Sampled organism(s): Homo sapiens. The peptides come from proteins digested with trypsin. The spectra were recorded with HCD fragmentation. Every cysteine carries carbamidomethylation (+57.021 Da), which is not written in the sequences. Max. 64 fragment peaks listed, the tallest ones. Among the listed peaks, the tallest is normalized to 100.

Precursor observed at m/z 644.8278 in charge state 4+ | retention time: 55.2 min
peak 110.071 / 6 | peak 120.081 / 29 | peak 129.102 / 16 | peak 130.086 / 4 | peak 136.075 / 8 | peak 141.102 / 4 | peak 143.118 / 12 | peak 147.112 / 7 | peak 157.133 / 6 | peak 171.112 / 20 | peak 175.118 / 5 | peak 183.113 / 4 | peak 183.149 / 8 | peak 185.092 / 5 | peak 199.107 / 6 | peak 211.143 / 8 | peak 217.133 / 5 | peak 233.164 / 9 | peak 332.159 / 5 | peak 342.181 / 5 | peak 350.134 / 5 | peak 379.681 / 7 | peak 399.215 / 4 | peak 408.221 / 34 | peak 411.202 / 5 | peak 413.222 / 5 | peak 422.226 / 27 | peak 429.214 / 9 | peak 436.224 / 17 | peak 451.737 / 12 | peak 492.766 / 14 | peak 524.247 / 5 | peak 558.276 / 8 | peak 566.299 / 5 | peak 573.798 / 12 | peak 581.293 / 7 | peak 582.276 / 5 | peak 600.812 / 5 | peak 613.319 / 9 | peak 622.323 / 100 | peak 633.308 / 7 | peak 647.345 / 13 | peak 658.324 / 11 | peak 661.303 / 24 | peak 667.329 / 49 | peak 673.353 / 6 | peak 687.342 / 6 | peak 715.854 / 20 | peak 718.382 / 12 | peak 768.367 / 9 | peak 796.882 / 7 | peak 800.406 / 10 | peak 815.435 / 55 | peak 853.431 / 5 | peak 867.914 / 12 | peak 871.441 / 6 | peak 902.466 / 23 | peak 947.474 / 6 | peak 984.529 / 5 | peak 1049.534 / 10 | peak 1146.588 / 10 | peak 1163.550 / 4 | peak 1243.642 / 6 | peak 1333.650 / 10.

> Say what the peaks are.
147.112 (y1 +K) | 647.345 (y5) | 718.382 (y6 +A) | 815.435 (y7 +P) | 408.221 (y7^2) | 902.466 (y8 +S) | 451.737 (y8^2) | 1049.534 (y9 +F) | 1146.588 (y10 +P) | 573.798 (y10^2) | 1243.642 (y11 +P) | 622.323 (y11^2) | 796.882 (y14^2 +FSD) | 853.431 (y15^2 +L) | 171.112 (b2 +VA) | 524.247 (b5 +THD) | 661.303 (b6 +H) | 379.681 (b7^2 +P) | 871.441 (b8 +L) | 436.224 (b8^2) | 984.529 (b9 +L) | 492.766 (b9^2) | 566.299 (b10^2 +F) | 1333.650 (b12 +SD) | 667.329 (b12^2) | 715.854 (b13^2 +P) | 129.102 (y1-18) | 130.086 (y1-17) | 399.215 (y7-18^2) | 613.319 (y11-18^2) | 600.812 (b11-18^2) | 658.324 (b12-18^2) | 143.118 (a2) | 633.308 (a6) | 183.149 (int(PL-28)) | 185.092 (int(SP)) | 211.143 (int(PL)) | 332.159 (int(PFS)) | 342.181 (int(PPF)) | 350.134 (int(FSD)) | 429.214 (int(PPFS)) | 673.353 (int(PLLFSD)) | 110.071 (imm H) | 120.081 (imm F)

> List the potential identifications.
VATHDHPLLFSDPPFSPATNREK
Confidence in the match: firm
Runners-up: none